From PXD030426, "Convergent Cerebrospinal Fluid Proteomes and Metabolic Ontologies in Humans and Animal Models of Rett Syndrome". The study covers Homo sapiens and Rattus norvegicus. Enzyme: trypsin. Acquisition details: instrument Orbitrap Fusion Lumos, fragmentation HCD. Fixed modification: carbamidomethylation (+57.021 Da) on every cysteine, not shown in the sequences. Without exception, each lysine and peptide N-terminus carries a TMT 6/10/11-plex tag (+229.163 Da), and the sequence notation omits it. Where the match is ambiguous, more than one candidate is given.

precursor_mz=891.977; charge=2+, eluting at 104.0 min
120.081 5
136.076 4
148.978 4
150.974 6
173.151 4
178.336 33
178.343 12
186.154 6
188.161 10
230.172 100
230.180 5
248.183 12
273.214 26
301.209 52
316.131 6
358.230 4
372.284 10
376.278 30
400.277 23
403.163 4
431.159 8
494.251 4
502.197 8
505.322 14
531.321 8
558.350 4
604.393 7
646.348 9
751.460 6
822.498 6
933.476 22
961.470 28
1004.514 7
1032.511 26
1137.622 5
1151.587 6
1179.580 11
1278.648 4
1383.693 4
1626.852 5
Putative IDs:
1. AVMDD(-h2o)FAAFVEK	0.85
2. something else	0.15
Modified residues: dehydration on D5; Elemental formula: C77[13C]8H129N15[15N]2O22S; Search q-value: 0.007; Protein match: Albumin (ALB, P02768); Location: 570-581; Measured neutral mass: 1781.939 Da
Labelled peaks: 376.278 [y1], 505.322 [y2], 604.393 [y3], 751.460 [y4], 822.498 [y5], 1137.622 [y8], 1383.693 [y10], 301.209 [b1], 400.277 [b2], 531.321 [b3], 646.348 [b4], 961.470 [b7], 1032.511 [b8], 1179.580 [b9], 1278.648 [b10], 273.214 [a1], 372.284 [a2], 933.476 [a7], 1004.514 [a8], 1151.587 [a9], 316.131 [internal-D(-h2o)FA], 431.159 [internal-DD(-h2o)FA], 120.081 [immonium F], 230.172 [whole tag]